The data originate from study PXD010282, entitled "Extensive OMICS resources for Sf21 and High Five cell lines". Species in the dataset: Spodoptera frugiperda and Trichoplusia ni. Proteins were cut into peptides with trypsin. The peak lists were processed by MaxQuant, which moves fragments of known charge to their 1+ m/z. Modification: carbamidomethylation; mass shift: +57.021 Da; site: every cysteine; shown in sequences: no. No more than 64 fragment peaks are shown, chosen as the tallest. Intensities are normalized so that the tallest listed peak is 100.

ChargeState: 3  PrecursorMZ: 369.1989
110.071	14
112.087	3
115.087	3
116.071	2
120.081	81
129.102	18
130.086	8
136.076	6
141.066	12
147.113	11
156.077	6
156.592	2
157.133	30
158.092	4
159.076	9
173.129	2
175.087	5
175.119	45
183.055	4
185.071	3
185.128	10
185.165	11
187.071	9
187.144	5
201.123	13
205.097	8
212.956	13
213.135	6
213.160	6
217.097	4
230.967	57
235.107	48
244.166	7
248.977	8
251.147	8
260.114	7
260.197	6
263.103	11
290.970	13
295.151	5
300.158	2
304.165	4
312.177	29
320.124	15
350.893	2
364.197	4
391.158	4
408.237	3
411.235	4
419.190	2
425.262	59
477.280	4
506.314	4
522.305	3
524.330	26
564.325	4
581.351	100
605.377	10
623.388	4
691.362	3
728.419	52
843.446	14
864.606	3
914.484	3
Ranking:
* SLM(ox)AYVLHR: 99%
Mods: oxidation on M3 | Theoretical neutral mass: 1104.5750 Da | Precursor mass error: -0.1 ppm | Bonds covered: 5 of 8 | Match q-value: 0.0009 | Taxon: Spodoptera frugiperda | Residues the ladder does not order: S1-L2, M3-Y5
Annotated peaks:
ion	m/z
y1+	175.12
y2+	312.18
y2++	156.59
y3+	425.26
y3++	213.14
y4+	524.33
b2+	201.12
y1-NH3+	158.09
y2-NH3+	295.15
y3-NH3+	408.24
a2+	173.13
imm. H	110.07
imm. R-NH3	112.09
imm. Y	136.08